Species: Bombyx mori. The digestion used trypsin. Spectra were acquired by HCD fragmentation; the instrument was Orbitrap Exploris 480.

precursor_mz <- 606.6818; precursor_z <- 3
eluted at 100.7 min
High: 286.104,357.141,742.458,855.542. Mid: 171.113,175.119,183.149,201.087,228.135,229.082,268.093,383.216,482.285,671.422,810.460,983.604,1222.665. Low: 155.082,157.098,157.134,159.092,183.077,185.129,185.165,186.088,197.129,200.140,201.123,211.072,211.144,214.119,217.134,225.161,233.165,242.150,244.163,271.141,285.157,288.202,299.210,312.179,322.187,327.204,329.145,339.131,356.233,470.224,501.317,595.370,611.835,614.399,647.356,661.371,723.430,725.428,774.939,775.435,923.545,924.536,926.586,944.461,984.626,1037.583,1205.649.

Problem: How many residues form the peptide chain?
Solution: Number of residues: 18.

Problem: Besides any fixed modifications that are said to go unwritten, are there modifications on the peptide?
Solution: No reportable modification.

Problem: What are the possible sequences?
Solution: {"LGVGGLVGQNLSQLVAHR": "99%"}

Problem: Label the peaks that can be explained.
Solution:
- b2, 171.113
- y1, 175.119
- GVG internal, 214.119
- GGL internal, 228.135
- GVGG internal, 271.141
- VGQ internal, 285.157
- a4, 299.210
- y2, 312.179
- b4, 327.204
- y3, 383.216
- y4, 482.285
- y5, 595.370
- y11++, 611.835
- y12++, 661.371
- y6, 723.430
- y15++, 774.939
- y15++ isotope, 775.435
- y7, 810.460
- y8, 923.545
- y9, 1037.583
- y11, 1222.665

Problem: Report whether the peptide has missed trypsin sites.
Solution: Zero.

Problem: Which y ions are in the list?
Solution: y1, y2, y3, y4, y5, y6, y7, y8, y9, y11, y12 and y15.

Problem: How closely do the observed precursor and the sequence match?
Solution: The m/z should be 606.6830 in theory, so the error is -2.0 ppm.

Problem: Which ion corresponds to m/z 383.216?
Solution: m/z: 383.216 | Ion: y3 | Description: the last 3 residues (AHR), charge 1+